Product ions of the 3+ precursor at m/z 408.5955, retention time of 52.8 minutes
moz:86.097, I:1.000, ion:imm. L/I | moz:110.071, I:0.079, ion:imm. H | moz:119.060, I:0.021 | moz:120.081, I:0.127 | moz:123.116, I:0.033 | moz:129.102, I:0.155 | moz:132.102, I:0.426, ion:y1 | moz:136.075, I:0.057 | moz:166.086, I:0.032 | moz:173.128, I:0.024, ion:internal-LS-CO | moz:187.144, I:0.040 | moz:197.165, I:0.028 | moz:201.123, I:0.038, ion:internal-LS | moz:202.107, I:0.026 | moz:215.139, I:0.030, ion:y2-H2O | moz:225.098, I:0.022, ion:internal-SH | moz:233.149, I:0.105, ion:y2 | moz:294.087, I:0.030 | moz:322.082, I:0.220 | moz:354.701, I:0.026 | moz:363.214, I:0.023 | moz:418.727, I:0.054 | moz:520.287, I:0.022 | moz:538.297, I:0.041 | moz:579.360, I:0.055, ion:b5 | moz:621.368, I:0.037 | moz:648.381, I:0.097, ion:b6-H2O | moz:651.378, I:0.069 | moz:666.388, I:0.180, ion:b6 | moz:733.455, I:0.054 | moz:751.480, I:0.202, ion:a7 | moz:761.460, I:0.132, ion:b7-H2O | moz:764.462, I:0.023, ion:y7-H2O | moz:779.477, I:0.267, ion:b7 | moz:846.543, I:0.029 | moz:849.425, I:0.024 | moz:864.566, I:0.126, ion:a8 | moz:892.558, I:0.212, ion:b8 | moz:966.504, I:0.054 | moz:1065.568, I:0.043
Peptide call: KLLSHSLLVTL
Est. probability: 99%
Mods: none
Intensity explained: 71%
Bonds covered: 6 of 10
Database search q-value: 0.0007
Protein match: Hemoglobin subunit alpha (HBA, P01966)
Species: Bos taurus

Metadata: Source organism: Homo sapiens. The peptides were not produced by a protease digestion step. The mass spectrometer was Q Exactive.